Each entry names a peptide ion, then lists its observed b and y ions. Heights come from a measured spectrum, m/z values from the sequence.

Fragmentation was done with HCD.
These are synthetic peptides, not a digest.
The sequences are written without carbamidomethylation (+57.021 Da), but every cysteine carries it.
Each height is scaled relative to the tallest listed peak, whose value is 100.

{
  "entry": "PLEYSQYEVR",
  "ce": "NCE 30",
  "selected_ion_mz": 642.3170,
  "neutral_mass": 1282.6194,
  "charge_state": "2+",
  "peak_list": {"175.119": [8, "y1"], "211.144": [46, "b2"], "274.187": [15, "y2"], "340.187": [35, "b3"], "403.230": [4, "y3"], "472.727": [1, "y7^2"], "503.250": [7, "b4"], "566.293": [11, "y4"], "590.282": [2, "b5"], "694.352": [11, "y5"], "718.341": [2, "b6"], "781.384": [43, "y6"], "944.447": [60, "y7"], "1010.447": [1, "b8"], "1073.490": [100, "y8"], "1186.574": [35, "y9"]}
}

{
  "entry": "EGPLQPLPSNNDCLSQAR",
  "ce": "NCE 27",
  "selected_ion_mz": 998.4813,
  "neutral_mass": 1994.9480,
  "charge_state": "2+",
  "peak_list": {"175.119": [2, "y1"], "246.156": [2, "y2"], "284.124": [4, "b3"], "397.208": [6, "b4"], "461.247": [3, "y4"], "525.267": [19, "b5"], "574.331": [1, "y5"], "622.320": [1, "b6"], "631.283": [14, "y11^2"], "734.361": [6, "y6"], "735.404": [12, "b7"], "736.352": [10, "y13^2"], "800.381": [5, "y14^2"], "849.388": [1, "y7"], "905.449": [8, "y16^2"], "933.960": [2, "y17^2"], "963.431": [2, "y8"], "1077.474": [1, "y9"], "1164.506": [3, "y10"], "1261.559": [57, "y11"], "1374.643": [5, "y12"], "1471.696": [100, "y13"], "1599.754": [4, "y14"]}
}

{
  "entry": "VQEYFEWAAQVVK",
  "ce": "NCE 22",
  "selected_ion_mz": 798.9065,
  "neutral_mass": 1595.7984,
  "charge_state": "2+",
  "peak_list": {"147.113": [19, "y1"], "228.134": [100, "b2"], "246.181": [15, "y2"], "345.250": [14, "y3"], "357.177": [54, "b3"], "473.308": [17, "y4"], "520.240": [21, "b4"], "544.345": [22, "y5"], "615.382": [27, "y6"], "667.309": [12, "b5"], "685.343": [4, "y11^2"], "749.372": [13, "y12^2"], "796.351": [11, "b6"], "801.462": [32, "y7"], "930.504": [27, "y8"], "982.430": [5, "b7"], "1053.468": [5, "b8"], "1077.573": [34, "y9"], "1124.505": [6, "b9"], "1240.636": [25, "y10"], "1252.563": [3, "b10"], "1351.632": [5, "b11"], "1369.679": [49, "y11"], "1450.700": [4, "b12"]}
}

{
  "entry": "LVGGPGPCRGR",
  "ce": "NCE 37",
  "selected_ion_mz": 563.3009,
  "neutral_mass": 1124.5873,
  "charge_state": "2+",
  "peak_list": {"175.119": [38, "y1"], "213.160": [46, "b2"], "232.140": [29, "y2"], "270.181": [12, "b3"], "323.166": [7, "y5^2"], "327.203": [5, "b4"], "388.242": [4, "y3"], "400.203": [57, "y7^2"], "428.714": [38, "y8^2"], "457.225": [100, "y9^2"], "506.759": [79, "y10^2"], "548.272": [2, "y4"], "645.325": [7, "y5"], "702.346": [4, "y6"], "738.360": [2, "b8"], "799.399": [14, "y7"], "856.421": [9, "y8"], "894.461": [9, "b9"], "913.442": [34, "y9"], "951.483": [11, "b10"], "1012.510": [4, "y10"]}
}

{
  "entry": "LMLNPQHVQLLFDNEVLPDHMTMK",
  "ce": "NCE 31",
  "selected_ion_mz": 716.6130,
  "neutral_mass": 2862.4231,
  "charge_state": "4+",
  "peak_list": {"147.113": [6, "y1"], "245.132": [54, "b2"], "278.153": [3, "y2"], "324.154": [2, "y5^2"], "358.216": [7, "b3"], "379.201": [7, "y3"], "430.194": [30, "y7^2"], "472.259": [5, "b4"], "477.220": [2, "y12^3"], "486.736": [13, "y8^2"], "510.241": [7, "y4"], "531.282": [5, "b9^2"], "536.270": [3, "y9^2"], "587.824": [8, "b10^2"], "600.791": [2, "y10^2"], "647.300": [21, "y5"], "657.813": [3, "y11^2"], "697.370": [1, "b6"], "715.326": [4, "y12^2"], "717.900": [1, "b12^2"], "762.327": [6, "y6"], "775.413": [12, "b13^2"], "788.860": [5, "y13^2"], "798.064": [5, "y20^3"], "832.435": [5, "b14^2"], "834.429": [2, "b7"], "836.079": [2, "y21^3"], "845.402": [2, "y14^2"], "859.380": [100, "y7"], "873.773": [2, "y22^3"], "896.956": [5, "b15^2"], "901.944": [2, "y15^2"], "933.497": [3, "b8"], "965.974": [1, "y16^2"], "972.464": [37, "y8"], "1015.508": [2, "y17^2"], "1061.556": [6, "b9"], "1071.533": [16, "y9"], "1084.037": [4, "y18^2"], "1174.640": [5, "b10"], "1196.593": [4, "y20^2"], "1200.575": [3, "y10"], "1287.724": [4, "b11"], "1314.618": [3, "y11"], "1429.645": [4, "y12"], "1549.820": [1, "b13"], "1576.713": [2, "y13"]}
}

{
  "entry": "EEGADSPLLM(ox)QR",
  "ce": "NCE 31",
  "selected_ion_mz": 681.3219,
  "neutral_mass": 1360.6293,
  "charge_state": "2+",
  "peak_list": {"175.119": [7, "y1"], "259.092": [14, "b2"], "303.178": [13, "y2"], "316.114": [11, "b3"], "387.151": [2, "b4"], "387.221": [28, "y6^2"], "430.737": [7, "y7^2"], "450.213": [31, "y3"], "502.178": [2, "b5"], "563.297": [28, "y4"], "589.210": [3, "b6"], "676.381": [14, "y5"], "773.434": [100, "y6"], "860.466": [47, "y7"], "975.493": [39, "y8"], "1046.530": [6, "y9"], "1103.551": [26, "y10"]}
}

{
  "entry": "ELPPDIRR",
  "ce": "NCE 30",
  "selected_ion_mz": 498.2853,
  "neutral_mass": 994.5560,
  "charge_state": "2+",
  "peak_list": {"175.119": [21, "y1"], "243.134": [5, "b2"], "280.169": [2, "y4^2"], "328.696": [9, "y5^2"], "377.222": [100, "y6^2"], "433.764": [11, "y7^2"], "444.304": [8, "y3"], "559.331": [2, "y4"], "656.384": [12, "y5"], "753.437": [12, "y6"]}
}

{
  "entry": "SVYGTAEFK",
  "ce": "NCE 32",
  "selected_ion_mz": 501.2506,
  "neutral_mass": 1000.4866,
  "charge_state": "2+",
  "peak_list": {"147.113": [10, "y1"], "187.108": [35, "b2"], "294.181": [27, "y2"], "408.200": [2, "y7^2"], "423.224": [6, "y3"], "494.261": [9, "y4"], "595.309": [12, "y5"], "652.330": [45, "y6"], "815.393": [100, "y7"]}
}

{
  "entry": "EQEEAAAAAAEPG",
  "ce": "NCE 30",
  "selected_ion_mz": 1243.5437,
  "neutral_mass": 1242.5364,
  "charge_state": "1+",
  "peak_list": {"173.092": [20, "y2"], "258.108": [33, "b2"], "373.172": [6, "y4"], "387.151": [41, "b3"], "516.194": [12, "b4"], "587.231": [42, "b5"], "658.268": [79, "b6"], "729.305": [90, "b7"], "800.342": [100, "b8"], "871.379": [74, "b9"], "942.416": [29, "b10"]}
}

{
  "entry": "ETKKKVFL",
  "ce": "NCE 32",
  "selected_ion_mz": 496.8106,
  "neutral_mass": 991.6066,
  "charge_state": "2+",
  "peak_list": {"132.102": [27, "y1"], "231.098": [5, "b2"], "279.170": [100, "y2"], "357.729": [7, "b6^2"], "381.765": [27, "y6^2"], "431.263": [89, "b7^2"], "432.289": [58, "y7^2"], "487.287": [15, "b4"], "506.334": [24, "y4"], "615.382": [5, "b5"], "634.429": [45, "y5"], "714.451": [25, "b6"], "762.524": [31, "y6"], "861.519": [18, "b7"]}
}

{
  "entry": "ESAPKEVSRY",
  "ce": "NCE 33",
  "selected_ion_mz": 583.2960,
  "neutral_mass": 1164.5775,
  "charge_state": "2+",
  "peak_list": {"182.081": [5, "y1"], "217.082": [6, "b2"], "391.214": [10, "y6^2"], "425.214": [10, "y3"], "439.740": [100, "y7^2"], "475.259": [18, "y8^2"], "492.759": [18, "b9^2"], "518.775": [26, "y9^2"], "524.283": [14, "y4"], "653.325": [38, "y5"], "781.420": [16, "y6"], "878.473": [71, "y7"], "949.510": [7, "y8"]}
}